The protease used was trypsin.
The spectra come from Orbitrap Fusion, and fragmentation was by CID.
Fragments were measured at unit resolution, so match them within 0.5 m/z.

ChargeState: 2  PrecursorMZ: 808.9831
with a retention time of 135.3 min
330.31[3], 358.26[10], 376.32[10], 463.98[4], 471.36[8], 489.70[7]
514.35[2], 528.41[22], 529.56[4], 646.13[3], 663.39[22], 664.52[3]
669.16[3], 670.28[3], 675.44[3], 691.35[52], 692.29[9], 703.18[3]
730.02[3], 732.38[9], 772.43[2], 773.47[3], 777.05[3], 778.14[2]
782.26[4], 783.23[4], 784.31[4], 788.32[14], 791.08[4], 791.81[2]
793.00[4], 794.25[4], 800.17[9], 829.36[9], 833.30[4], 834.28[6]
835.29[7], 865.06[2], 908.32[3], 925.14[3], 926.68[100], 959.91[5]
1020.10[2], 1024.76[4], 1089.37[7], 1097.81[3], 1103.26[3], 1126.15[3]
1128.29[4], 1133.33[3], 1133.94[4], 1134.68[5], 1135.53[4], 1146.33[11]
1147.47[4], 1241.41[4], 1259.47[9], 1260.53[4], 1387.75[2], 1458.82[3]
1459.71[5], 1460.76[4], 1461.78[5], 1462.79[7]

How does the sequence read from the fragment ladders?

Taking the precursor at m/z 808.9831 with its charge of 2+, we get a neutral mass of 1615.952 Da.

y series, read from the C-terminus, beginning at water plus a proton (19.018):
y1 376.32: +357.30 = K(+229.16)
y3 675.44: +299.12 = a gap that may be L/I + W (this step gives no order)
y4 732.38: +56.94 = G
y5 829.36: +96.98 = P
y6 926.68: +97.32 = P
y8 1146.33: +219.65 = a gap that may be G + Y (this step gives no order)
y9 1259.47: +113.14 = L/I
Gap between the last y ion and the whole peptide (MH+): 357.49 = Q with the terminal +229.16

b-ion ladder, read starting at the N-terminus, from a single proton (1.007):
b2 471.36: +470.35 = a gap that may be L/I + Q, after taking off the terminal +229.16 (this step gives no order)
b3 528.41: +57.05 = G
b4 691.35: +162.94 = Y
b5 788.32: +96.97 = P

Sequence with mass gaps: (tmt)-QLGYPPG<gap 299.12>K(tmt). Each L may be isoleucine.

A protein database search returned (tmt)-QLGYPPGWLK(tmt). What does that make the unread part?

WL accounts for the 299.12 gap (calc. 299.163).
The peptide's calculated mass is 1615.949 Da.

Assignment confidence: confident, 99%
Fragment ions: a1 = 330.31; b1 or y1-H2O = 358.26; y1 = 376.32; b2 = 471.36; b3 = 528.41; b3 isotope = 529.56; a4 = 663.39; y3 = 675.44; b4 = 691.35; b4 isotope = 692.29; y4 = 732.38; b5 = 788.32; p-H2O^2+ = 800.17; y5 = 829.36; y6 = 926.68; y8 = 1146.33; y8 isotope = 1147.47; y9 = 1259.47; y9 isotope = 1260.53